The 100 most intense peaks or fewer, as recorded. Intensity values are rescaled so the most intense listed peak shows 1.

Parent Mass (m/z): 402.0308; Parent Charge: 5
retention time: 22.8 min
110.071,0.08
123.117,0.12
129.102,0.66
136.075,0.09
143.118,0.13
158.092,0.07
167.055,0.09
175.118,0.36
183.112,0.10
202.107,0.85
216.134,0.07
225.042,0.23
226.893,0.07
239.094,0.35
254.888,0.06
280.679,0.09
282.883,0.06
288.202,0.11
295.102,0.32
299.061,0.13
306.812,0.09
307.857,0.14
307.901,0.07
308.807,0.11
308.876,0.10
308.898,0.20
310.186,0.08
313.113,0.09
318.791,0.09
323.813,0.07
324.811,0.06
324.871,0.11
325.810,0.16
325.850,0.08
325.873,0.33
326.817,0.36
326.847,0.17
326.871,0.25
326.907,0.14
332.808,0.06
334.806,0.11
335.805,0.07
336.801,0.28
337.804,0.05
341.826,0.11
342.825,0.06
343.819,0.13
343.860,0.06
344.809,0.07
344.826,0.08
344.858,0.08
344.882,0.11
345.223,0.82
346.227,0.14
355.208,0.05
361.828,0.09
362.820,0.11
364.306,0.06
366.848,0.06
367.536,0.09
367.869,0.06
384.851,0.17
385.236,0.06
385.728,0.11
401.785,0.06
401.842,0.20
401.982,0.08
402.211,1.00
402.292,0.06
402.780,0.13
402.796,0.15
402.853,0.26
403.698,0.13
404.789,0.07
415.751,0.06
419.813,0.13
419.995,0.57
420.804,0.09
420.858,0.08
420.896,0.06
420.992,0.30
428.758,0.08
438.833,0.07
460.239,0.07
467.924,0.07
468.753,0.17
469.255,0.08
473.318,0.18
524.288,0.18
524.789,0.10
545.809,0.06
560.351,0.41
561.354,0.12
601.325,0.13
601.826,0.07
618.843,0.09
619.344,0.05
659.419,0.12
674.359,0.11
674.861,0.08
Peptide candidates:
1) SNRYERLKATQVSKGIR, 99%
Modified residues: none | Elemental formula: C85H148N30O26 | Theoretical neutral mass: 2005.1181 Da | Share of listed intensity explained: 23% | Bonds covered: 9 of 16 | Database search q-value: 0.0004 | Protein: Gelsolin (GSN, P06396) | Location: 232-248 | Protein's organism: Homo sapiens
Assignments:
- 136.075: immonium Y
- 158.092: y1-17
- 175.118: y1
- 280.679: y5(2+)
- 288.202: y2
- 345.223: y3
- 346.227: y3 iso1
- 385.236: y7-18(2+)
- 385.728: y7-17(2+)
- 403.698: b6(2+)
- 460.239: b7(2+)
- 473.318: y4
- 524.288: b8(2+)
- 524.789: b8(2+) iso1
- 560.351: y5
- 561.354: y5 iso1
- 601.325: b10-18(2+)
- 601.826: b10-18(2+) iso1
- 659.419: y6
- 674.359: b11(2+)
- 674.861: b11(2+) iso1

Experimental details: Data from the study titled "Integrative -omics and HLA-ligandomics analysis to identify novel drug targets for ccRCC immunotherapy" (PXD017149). The sample analysed here came from Homo sapiens. Enzyme: none (no digestion step). Mass spectrometer LTQ Orbitrap, fragmentation HCD.